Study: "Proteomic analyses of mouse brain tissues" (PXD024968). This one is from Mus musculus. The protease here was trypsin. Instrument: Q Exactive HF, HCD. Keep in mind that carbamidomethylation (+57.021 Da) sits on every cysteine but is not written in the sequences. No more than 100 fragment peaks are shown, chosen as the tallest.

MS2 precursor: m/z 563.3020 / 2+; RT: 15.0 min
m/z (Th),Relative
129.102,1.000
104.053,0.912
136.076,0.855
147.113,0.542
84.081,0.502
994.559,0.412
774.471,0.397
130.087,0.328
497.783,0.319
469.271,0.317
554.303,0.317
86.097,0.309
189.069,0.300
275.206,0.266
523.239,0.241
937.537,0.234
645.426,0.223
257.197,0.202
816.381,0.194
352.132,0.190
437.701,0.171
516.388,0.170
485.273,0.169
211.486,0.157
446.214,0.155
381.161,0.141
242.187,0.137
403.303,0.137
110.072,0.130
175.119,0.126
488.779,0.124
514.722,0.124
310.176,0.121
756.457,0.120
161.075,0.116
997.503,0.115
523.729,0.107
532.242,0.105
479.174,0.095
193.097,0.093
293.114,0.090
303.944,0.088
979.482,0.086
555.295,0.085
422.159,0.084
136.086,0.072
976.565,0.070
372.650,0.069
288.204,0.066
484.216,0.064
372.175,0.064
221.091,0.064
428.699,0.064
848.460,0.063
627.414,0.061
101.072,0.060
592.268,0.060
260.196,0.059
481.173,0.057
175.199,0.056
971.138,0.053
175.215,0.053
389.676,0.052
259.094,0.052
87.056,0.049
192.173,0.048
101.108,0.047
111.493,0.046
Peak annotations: 147.113 (y1 +K) | 275.206 (y2 +K) | 403.303 (y3 +K) | 516.388 (y4 +L) | 645.426 (y5 +E) | 774.471 (y6 +E) | 937.537 (y7 +Y) | 469.271 (y7++) | 994.559 (y8 +G) | 497.783 (y8++) | 189.069 (b2 +MG) | 352.132 (b3 +Y) | 481.173 (b4 +E) | 979.482 (b8) | 129.102 (y1-H2O) | 130.087 (y1-NH3) | 257.197 (y2-H2O) | 627.414 (y5-H2O) | 756.457 (y6-H2O) | 488.779 (y8-H2O++) | 161.075 (a2) | 554.303 (prec-H2O++) | 193.097 (internal GY-CO) | 221.091 (internal GY) | 242.187 (internal LK) | 259.094 (internal EE) | 293.114 (internal YE) | 372.175 (internal EEL) | 479.174 (internal GYEE) | 84.081 (imm(K-NH3)) | 86.097 (imm(L/I)) | 101.108 (imm(K)) | 104.053 (imm(M)) | 136.076 (imm(Y))
Possible sequences:
#1 MGYEELKKK [very strong]
Formula: C50H84N12O15S | Calculated mass: 1124.5900 Da | Backbone bonds with an ion: 8 of 8 | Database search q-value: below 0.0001 | Organism: Mus musculus | Observed mass: 1124.589 Da | Order taken from the database: none